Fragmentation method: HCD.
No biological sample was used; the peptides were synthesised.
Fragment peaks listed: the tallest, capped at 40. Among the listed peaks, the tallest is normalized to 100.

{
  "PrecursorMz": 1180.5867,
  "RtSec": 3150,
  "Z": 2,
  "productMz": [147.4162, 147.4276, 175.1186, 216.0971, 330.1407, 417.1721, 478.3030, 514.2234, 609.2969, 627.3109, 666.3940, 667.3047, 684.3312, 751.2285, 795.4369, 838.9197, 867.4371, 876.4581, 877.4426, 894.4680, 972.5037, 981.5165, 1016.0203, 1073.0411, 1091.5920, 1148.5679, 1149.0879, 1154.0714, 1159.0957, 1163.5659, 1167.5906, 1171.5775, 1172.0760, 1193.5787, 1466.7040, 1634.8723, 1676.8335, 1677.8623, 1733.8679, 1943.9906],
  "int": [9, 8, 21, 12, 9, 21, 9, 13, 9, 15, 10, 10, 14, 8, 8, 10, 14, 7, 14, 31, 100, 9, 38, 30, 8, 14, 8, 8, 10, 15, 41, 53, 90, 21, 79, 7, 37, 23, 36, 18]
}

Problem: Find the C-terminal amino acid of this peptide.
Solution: It is arginine (R).

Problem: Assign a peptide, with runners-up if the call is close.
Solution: SQNSPLGPLPSDWWESYLKR
Conf.: confident
Could also be: n/a

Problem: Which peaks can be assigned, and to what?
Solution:
| m/z | ion |
|---|---|
| 175.12 | y1 |
| 216.10 | b2 |
| 330.14 | b3 |
| 417.17 | b4 |
| 478.30 | int PLGPL |
| 514.22 | b5 |
| 609.30 | b6-H2O |
| 627.31 | b6 |
| 666.39 | y5 |
| 667.30 | b7-NH3 |
| 684.33 | b7 |
| 795.44 | y6 |
| 838.92 | y13^2+ |
| 867.44 | y14^2+ |
| 876.46 | b9-H2O |
| 877.44 | b9-NH3 |
| 894.47 | b9 |
| 972.50 | y16^2+ |
| 981.52 | y7 |
| 1016.02 | y17^2+ |
| 1073.04 | y18^2+ |
| 1167.59 | y8 |
| 1171.58 | p-H2O^2+ |
| 1172.08 | p-NH3^2+ |
| 1193.58 | b12 |
| 1466.70 | y11 |
| 1676.83 | y13 |
| 1733.87 | y14 |
| 1943.99 | y16 |

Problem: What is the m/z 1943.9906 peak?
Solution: You are looking at y16 at m/z 1943.9906, which corresponds to the last 16 residues (PLGPLPSDWWESYLKR), charge 1+.

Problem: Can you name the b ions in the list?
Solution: b2, b3, b4, b5, b6, b7, b9 and b12.